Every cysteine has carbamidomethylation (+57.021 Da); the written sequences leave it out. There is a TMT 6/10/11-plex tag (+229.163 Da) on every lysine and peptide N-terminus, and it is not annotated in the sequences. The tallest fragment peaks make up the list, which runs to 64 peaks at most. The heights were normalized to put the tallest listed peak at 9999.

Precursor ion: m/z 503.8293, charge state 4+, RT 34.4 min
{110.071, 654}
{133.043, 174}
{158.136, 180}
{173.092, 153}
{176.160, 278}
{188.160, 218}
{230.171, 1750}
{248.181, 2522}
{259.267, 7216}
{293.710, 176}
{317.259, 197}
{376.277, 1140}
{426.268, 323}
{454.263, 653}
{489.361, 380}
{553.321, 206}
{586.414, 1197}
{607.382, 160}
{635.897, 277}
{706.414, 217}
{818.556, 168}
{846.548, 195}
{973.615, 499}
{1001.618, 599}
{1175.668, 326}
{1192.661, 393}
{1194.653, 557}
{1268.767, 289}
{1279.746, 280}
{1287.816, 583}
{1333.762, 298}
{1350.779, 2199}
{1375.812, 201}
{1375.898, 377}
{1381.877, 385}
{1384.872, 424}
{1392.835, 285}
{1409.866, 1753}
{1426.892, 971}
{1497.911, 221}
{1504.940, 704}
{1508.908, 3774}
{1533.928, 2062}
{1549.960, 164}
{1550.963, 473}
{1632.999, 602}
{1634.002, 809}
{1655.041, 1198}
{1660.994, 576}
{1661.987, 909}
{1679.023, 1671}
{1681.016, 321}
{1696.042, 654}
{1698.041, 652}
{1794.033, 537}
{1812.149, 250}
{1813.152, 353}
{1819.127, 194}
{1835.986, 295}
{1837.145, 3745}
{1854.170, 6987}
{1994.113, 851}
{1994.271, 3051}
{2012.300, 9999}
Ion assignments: 2012.300 p, 1409.866 b8-NH3, 230.171 tag ion, 586.414 y3, 376.277 y1, 1426.892 b8, 1001.618 b4, 489.361 y2, 635.897 b7++, 293.710 y3++
Hits:
1) KREEVIGRPIK (prob. 90%)
Modifications: only the fixed ones
Calculated monoisotopic mass: 2011.2875 Da
Error: +0.3 ppm
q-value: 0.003
Precursor neutral mass: 2011.288 Da
Stretches of unproven order: K1-E4, V5-G7

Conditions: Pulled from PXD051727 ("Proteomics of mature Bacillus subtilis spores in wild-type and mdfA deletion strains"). Species sampled: Bacillus subtilis PY79. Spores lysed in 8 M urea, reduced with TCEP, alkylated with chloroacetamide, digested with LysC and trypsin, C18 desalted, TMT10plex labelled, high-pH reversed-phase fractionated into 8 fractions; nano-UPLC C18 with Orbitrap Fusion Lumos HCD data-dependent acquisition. Sample conditions: strain: PY79; material: mature spores; extract: high pH reversed-phase peptide fraction; fraction: 7. The peptides result from digestion with trypsin.